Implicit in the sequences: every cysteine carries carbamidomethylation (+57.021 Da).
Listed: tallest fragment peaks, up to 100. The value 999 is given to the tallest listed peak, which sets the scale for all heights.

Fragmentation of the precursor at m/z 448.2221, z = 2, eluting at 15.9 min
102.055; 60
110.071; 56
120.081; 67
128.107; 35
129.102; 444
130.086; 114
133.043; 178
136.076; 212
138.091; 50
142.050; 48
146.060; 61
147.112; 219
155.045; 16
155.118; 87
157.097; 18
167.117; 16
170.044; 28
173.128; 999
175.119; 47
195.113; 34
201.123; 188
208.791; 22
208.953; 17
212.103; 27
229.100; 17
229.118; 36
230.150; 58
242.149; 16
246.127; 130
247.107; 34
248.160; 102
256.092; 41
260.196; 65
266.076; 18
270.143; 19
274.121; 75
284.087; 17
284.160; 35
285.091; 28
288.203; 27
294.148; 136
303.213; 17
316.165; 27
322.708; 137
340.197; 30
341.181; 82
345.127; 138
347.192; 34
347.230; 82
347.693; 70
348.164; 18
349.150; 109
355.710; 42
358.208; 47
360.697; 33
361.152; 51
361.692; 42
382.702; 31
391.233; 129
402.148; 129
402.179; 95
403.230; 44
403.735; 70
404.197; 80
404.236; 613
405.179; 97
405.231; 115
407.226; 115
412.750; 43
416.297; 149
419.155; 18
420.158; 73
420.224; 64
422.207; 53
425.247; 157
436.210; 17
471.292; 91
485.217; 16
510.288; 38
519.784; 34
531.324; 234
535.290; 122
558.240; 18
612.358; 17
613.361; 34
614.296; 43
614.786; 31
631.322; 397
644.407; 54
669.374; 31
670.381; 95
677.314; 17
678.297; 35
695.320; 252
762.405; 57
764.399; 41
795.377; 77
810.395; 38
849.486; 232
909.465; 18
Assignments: a2+ (173.128) | y1-H2O+ (129.102) | y5-CH4SO+ (631.322) | y5+ (695.320) | y1+ (147.112) | b2+ (201.123) | Imm-C(cam) (133.043) | y2+ (294.148) | y4+ (535.290) | y1-NH3+ (130.086) | y3-NH3+ (405.179) | int CIQ (402.179) | y4-CH4SO+ (471.292) | y3-H2O+ (404.197) | y2-CH4SO+ (230.150) | y3+ (422.207) | b3+ (361.152) | y3-CH4SO+ (358.208) | y5-NH3+ (678.297) | y5-CH4SO++ (316.165) | y5++ (348.164)
Leading candidate: SLCIQM[Oxidation]K
Estimated probability: 0.98
Other contenders: -
Mods: oxidation on M6
Elemental formula: C36H66N10O12S2
Calculated mass: 894.4303 Da
Mass error: -0.7 ppm
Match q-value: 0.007

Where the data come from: The biological source of the sample is Homo sapiens. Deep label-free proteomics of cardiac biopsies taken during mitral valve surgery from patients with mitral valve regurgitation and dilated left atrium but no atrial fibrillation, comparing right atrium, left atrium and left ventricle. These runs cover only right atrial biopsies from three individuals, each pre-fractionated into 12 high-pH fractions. The sample: material: right atrium biopsy; clinical group: mitral valve regurgitation; fraction: 2. Proteolysis was carried out with trypsin. Which instrument and fragmentation? Q Exactive and HCD.